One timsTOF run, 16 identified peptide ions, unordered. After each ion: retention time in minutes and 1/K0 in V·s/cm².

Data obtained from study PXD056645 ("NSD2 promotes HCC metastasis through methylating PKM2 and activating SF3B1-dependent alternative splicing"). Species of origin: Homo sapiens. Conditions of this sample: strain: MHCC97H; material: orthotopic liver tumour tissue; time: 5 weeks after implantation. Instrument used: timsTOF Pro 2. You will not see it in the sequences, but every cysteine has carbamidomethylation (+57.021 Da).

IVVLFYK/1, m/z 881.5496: 42.9 min, 1/K0 1.319
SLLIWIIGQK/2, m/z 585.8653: 57.5 min, 1/K0 0.905
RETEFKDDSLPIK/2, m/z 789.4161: 23.9 min, 1/K0 1.046
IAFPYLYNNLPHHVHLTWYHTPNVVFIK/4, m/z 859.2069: 51.4 min, 1/K0 1.073
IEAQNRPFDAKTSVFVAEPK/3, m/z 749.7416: 29.9 min, 1/K0 0.921
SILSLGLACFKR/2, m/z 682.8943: 48.0 min, 1/K0 1.025
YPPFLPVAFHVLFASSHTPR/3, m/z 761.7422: 58.7 min, 1/K0 1.040
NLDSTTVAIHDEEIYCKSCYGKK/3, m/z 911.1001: 26.7 min, 1/K0 1.089
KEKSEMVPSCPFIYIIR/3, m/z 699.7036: 46.4 min, 1/K0 0.864
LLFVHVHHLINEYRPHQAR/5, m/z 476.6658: 28.8 min, 1/K0 0.798
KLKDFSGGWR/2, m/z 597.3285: 18.2 min, 1/K0 0.919
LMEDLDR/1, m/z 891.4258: 19.7 min, 1/K0 1.310
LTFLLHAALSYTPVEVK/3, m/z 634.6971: 52.6 min, 1/K0 0.881
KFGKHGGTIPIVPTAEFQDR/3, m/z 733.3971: 30.6 min, 1/K0 0.901
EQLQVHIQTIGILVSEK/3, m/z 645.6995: 48.1 min, 1/K0 0.865
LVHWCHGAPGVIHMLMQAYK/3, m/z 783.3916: 45.8 min, 1/K0 1.009